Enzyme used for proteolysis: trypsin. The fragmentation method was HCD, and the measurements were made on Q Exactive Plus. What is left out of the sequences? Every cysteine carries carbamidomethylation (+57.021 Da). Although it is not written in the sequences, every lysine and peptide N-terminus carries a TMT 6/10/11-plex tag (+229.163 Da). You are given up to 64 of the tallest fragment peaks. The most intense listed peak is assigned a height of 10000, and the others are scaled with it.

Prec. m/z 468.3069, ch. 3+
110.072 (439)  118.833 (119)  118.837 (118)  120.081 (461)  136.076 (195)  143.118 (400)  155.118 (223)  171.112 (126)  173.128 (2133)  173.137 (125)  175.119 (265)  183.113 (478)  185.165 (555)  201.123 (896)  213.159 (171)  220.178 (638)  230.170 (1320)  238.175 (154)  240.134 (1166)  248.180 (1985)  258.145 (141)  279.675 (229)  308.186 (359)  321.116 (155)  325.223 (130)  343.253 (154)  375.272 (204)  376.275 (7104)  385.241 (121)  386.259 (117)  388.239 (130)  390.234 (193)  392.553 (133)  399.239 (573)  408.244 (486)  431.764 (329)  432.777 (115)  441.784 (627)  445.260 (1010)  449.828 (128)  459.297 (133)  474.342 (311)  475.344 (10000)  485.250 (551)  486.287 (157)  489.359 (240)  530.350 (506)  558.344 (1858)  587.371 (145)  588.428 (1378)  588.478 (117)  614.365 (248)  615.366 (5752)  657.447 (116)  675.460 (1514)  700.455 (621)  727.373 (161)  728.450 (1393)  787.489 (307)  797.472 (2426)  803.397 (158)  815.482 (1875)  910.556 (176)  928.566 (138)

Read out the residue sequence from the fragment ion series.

Neutral mass 1401.899 Da (precursor m/z 468.3069, 3+).

y series, read from the C-terminus, beginning at water plus a proton (19.018):
y1 376.275: +357.257 = K(+229.16)
y2 475.344: +99.069 = V
y3 588.428: +113.084 = L/I
y4 675.460: +87.032 = S
Subtract the last y ion from the whole peptide (MH+): 727.45 = an open gap

The b series goes from the N-terminus, and its starting value is a proton (1.007):
b2 388.239: +387.232 = a gap that could be A + S, or G + T, after taking off the terminal +229.16
b3 445.260: +57.021 = G
b4 558.344: +113.084 = L/I
b5 615.366: +57.022 = G
b6 728.450: +113.084 = L/I
b7 815.482: +87.032 = S
b8 928.566: +113.084 = L/I
From: last b ion; to: whole peptide (MH+ - H2O); difference: 456.33 = a gap that could be K(+229.16) + V

Sequence with mass gaps: [gap 387.232]GLGLSLVK. L = Leu or Ile.

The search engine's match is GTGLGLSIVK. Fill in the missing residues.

387.232: (tmt)-GT, 387.232 by calculation
Whole peptide: calculated 1401.896 Da, measured 1401.899.

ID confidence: 99%
Marked peaks:
y1 376.275
y2 475.344
y2++ 238.175
y3 588.428
y4 675.460
b2 388.239
b3 445.260
b4 558.344
b5 615.366
b6 728.450
b7 815.482
b8 928.566
y4-H2O 657.447
y5-NH3++ 386.259
b7-H2O 797.472
b8-H2O 910.556
a4 530.350
a5 587.371
a6 700.455
a7 787.489
int. GL-CO 143.118
int. GL 171.112
int. LS-CO 173.128
int. LS-H2O 183.113
int. IV-CO 185.165
int. LS 201.123
int. IV 213.159
int. GLS-H2O 240.134
int. GLS 258.145
whole tag 230.170